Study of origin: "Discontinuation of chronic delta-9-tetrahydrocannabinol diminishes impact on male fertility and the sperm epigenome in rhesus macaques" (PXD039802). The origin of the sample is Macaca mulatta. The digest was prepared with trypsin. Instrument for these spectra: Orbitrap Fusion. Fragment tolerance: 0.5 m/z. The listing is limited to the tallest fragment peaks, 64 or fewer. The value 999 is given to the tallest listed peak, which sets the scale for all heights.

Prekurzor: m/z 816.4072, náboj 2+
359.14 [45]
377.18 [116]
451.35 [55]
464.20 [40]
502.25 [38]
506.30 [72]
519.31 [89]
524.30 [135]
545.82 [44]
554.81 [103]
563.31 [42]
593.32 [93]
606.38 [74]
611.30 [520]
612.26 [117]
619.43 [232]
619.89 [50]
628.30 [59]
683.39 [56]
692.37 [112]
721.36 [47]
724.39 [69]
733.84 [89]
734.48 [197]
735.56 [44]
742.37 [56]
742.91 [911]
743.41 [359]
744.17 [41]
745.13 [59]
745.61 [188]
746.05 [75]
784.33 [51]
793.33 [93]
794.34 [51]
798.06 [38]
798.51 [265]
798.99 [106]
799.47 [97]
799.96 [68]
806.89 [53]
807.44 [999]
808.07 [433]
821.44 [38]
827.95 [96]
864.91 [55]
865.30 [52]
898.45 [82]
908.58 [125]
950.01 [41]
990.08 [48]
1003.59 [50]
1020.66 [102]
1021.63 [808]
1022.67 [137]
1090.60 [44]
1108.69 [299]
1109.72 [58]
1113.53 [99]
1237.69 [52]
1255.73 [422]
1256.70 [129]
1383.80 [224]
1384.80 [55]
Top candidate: [+304.2071]-DVSQSSLSFQTE
Reliability: high
PTMs: a TMTpro tag on the N-terminus
Elemental formula: C63[13C]7H111N15[15N]2O27
Monoisotopic mass: 1630.8011 Da
Matched intensity: 55%
Cleavages seen: 9 of 11
Observed mass: 1630.800 Da
Specificity: one end was not made by the enzyme
Peak assignments:
m/z 359.14: y_3-H2O
m/z 377.18: y_3
m/z 506.30: y_4-H2O
m/z 519.31: b_2
m/z 524.30: y_4
m/z 593.32: y_5-H2O
m/z 606.38: b_3
m/z 611.30: y_5
m/z 612.26: y_5 13C
m/z 724.39: y_6
m/z 734.48: b_4
m/z 735.56: b_4 13C
m/z 807.44: precursor-H2O++
m/z 821.44: b_5
m/z 898.45: y_8
m/z 908.58: b_6
m/z 1003.59: b_7-H2O
m/z 1021.63: b_7
m/z 1022.67: b_7 13C
m/z 1090.60: b_8-H2O
m/z 1108.69: b_8
m/z 1109.72: b_8 13C
m/z 1113.53: y_10
m/z 1237.69: b_9-H2O
m/z 1255.73: b_9
m/z 1256.70: b_9 13C
m/z 1383.80: b_10
m/z 1384.80: b_10 13C